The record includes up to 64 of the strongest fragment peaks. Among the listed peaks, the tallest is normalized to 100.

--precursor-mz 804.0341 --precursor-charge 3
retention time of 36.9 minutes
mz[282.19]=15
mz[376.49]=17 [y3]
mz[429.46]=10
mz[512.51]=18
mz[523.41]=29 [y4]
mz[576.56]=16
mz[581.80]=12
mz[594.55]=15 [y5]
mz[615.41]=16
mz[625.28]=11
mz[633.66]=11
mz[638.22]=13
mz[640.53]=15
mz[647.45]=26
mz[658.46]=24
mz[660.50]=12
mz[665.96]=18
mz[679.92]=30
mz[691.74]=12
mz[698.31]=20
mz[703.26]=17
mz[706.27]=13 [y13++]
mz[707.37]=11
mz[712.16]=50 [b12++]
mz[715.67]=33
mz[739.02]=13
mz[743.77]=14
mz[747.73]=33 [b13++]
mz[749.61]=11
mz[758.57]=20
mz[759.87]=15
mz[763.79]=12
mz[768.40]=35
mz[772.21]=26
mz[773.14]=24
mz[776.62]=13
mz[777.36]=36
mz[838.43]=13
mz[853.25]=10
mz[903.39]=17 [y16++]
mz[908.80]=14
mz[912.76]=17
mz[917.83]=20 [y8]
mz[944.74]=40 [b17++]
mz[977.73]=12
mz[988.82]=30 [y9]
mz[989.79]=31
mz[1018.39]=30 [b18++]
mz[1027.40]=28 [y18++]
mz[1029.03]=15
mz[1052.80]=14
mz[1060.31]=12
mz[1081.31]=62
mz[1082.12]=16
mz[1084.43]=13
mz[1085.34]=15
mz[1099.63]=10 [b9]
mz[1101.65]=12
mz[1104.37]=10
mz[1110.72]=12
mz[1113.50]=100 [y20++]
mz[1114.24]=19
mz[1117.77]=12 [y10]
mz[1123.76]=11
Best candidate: (cam)-KGDTFSC(cam)M(ox)VGHEALPLAFTQK - favoured; K(cam)GDTFSC(cam)M(ox)VGHEALPLAFTQK - outside chance
Neutral mass: 2409.080 Da

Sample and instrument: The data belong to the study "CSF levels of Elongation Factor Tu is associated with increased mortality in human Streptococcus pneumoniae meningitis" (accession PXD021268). The sample was obtained from Homo sapiens. Sample details: material: cerebrospinal fluid; clinical group: pneumococcal meningitis; time: hospital admission, before antibiotics. Protease: trypsin. The peptide ions were fragmented by CID; the mass spectrometer was LTQ Orbitrap. The fragment scans are low resolution (about ±0.5 m/z).